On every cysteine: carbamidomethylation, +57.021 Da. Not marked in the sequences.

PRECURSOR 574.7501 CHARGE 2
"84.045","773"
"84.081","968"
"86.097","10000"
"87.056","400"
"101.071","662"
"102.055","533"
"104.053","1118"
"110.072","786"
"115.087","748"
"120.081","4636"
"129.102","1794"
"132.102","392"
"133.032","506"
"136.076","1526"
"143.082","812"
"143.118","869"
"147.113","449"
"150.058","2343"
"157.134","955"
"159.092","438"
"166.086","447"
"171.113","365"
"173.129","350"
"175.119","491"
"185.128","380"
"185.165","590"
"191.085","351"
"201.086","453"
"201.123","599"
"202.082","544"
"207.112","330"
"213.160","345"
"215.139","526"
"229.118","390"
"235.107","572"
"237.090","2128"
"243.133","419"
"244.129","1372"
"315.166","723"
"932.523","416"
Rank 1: NSLESYAFSM
Confidence in the match: long shot
Precursor neutral mass: 1147.486 Da
Explained peaks:
84.045: E-H2O immonium
86.097: L/I immonium
87.056: a1
102.055: E immonium
104.053: M immonium
120.081: F immonium
136.076: Y immonium
150.058: y1
173.129: internal SL-CO
201.123: internal SL
202.082: b2
207.112: internal YA-CO
215.139: internal LE-CO
235.107: internal YA
237.090: y2
243.133: internal LE
315.166: b3

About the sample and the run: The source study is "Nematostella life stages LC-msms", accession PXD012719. The analysed material came from Nematostella vectensis. Digestion protease: trypsin. For these measurements the instrument was Q Exactive. Fragment peaks have been charge-reduced to 1+ wherever their charge could be determined.